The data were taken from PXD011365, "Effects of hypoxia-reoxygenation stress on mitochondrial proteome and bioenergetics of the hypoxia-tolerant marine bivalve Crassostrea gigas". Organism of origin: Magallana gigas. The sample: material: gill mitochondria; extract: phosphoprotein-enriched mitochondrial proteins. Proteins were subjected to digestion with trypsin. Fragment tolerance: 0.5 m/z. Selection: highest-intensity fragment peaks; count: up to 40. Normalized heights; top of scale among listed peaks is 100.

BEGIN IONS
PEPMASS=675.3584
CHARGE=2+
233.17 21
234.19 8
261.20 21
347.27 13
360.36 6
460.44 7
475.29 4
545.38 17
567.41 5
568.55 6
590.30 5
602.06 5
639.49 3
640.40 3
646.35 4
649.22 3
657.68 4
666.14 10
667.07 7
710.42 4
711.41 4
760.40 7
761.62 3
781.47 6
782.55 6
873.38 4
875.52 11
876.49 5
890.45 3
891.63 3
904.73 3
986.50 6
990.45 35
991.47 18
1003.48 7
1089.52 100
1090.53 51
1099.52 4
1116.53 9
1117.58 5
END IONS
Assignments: {"y_9": 1089.52, "y_9 isotope": 1090.53, "y_8": 990.45, "b_2": 261.20, "a_2": 233.17, "y_8 isotope": 991.47, "y_9++": 545.38, "y_3": 347.27, "y_7": 875.52, "prec-H2O++": 666.14, "b_9": 1116.53, "y_6": 760.40, "y_4": 460.44, "b_8": 1003.48, "b_3": 360.36, "b_8-NH3": 986.50, "y_7 isotope": 876.49, "y_10++": 602.06, "b_9 isotope": 1117.58, "b_5": 590.30, "y_5": 646.35, "b_9-NH3": 1099.52, "b_7-NH3": 873.38, "b_4": 475.29, "b_7": 890.45}
Matches:
1) FIVDDNWIISK: near certain, 99%
Modifications: none
Theoretical neutral mass: 1348.7027 Da
Share of listed intensity explained: 85%
Cleavages seen: 9 of 10
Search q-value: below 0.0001
Measured neutral mass: 1348.702 Da
Order taken from the database: S10-K11